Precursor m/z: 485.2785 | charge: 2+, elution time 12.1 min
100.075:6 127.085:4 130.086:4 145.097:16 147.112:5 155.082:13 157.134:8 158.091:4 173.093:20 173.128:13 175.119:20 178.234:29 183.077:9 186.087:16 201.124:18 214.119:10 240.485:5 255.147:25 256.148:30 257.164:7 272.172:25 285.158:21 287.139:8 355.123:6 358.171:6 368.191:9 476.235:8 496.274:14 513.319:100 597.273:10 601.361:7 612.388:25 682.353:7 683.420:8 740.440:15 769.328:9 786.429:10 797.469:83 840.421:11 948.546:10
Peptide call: ATGGAVPLQR
Assignment confidence: confident, 99%
Formula: C41H72N14O13
Theoretical neutral mass: 968.5403 Da
Share of listed intensity explained: 54%
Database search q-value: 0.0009
Peak labels: 175.119 y1+, 513.319 y4+, 612.388 y5+, 683.420 y6+, 740.440 y7+, 797.469 y8+, 173.093 b2+, 287.139 b4+, 358.171 b5+, 158.091 y1-NH3+, 155.082 b2-H2O+, 145.097 a2+, 186.087 internal GGA, 285.158 internal GGAV

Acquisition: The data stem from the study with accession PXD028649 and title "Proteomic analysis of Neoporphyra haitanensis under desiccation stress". The sample under study is from Pyropia haitanensis. The sample: material: thalli; treatment: hydrated (control). Digestion of the proteins employed trypsin. Run on Orbitrap Fusion Lumos, fragmented with HCD.